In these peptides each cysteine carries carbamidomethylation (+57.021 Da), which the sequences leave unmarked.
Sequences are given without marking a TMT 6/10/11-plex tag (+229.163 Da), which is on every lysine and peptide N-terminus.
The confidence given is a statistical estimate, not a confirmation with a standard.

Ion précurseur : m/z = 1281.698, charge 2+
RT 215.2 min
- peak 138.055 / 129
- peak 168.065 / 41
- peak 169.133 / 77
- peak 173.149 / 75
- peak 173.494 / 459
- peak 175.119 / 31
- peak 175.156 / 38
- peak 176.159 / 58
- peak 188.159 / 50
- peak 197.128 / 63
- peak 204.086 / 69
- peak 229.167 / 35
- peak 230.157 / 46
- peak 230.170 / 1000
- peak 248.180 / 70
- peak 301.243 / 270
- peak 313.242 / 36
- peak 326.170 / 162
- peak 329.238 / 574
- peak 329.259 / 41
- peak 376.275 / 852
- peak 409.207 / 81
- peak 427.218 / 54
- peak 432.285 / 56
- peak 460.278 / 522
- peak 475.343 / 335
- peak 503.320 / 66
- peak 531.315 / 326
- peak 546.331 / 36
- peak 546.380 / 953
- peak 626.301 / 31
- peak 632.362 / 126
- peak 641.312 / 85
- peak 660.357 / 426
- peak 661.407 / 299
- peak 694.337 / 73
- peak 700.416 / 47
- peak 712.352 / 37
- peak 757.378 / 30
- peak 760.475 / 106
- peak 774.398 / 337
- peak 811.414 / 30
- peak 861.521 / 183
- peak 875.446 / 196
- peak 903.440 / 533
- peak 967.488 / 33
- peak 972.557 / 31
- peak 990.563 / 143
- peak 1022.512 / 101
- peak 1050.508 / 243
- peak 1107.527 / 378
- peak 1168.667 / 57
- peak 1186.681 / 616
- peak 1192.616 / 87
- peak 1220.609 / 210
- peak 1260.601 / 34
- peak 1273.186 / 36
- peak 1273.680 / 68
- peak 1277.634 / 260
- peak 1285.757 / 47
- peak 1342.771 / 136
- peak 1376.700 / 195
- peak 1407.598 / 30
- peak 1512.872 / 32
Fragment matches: 376.275 [y1 +K]; 475.343 [y2 +V]; 546.380 [y3 +A]; 661.407 [y4 +D]; 760.475 [y5 +V]; 861.521 [y6 +T]; 990.563 [y7 +E]; 1186.681 [y9 +PV]; 1285.757 [y10 +V]; 1342.771 [y11 +G]; 1512.872 [y13 +GI]; 329.238 [b1 +V]; 460.278 [b2 +M]; 531.315 [b3 +A]; 660.357 [b4 +E]; 774.398 [b5 +N]; 903.440 [b6 +E]; 1050.508 [b7 +F]; 1107.527 [b8 +G]; 1220.609 [b9 +I]; 1277.634 [b10 +G]; 1376.700 [b11 +V]; 972.557 [y7-H2O]; 1168.667 [y9-H2O]; 757.378 [b5-NH3]; 1260.601 [b10-NH3]; 301.243 [a1]; 432.285 [a2]; 503.320 [a3]; 632.362 [a4]; 875.446 [a6]; 1022.512 [a7]; 1192.616 [a9]; 1273.186 [p-NH3++]; 169.133 [VP-CO internal]; 197.128 [VP internal]; 326.170 [PVE internal]; 427.218 [PVET internal]; 641.312 [PVETVD internal]; 230.170 [whole tag]; 1273.680 [p-NH3++ isotope]
Ranked matches:
  VMAENEFGIGVPVETVDAVK (prob. 0.99)
PTMs: only the fixed ones | Elemental formula: C109[13C]8H190N24[15N]2O35S | Calculated mass: 2561.3817 Da | Backbone bonds with an ion: 18 of 19 | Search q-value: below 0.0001 | Residues whose order the peaks leave open: P12-V13

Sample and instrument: Organism of origin: Sus scrofa domesticus. Sample details: strain: Large White; material: myocardial tissue. The digest was prepared with trypsin. Acquired on Orbitrap Fusion with HCD.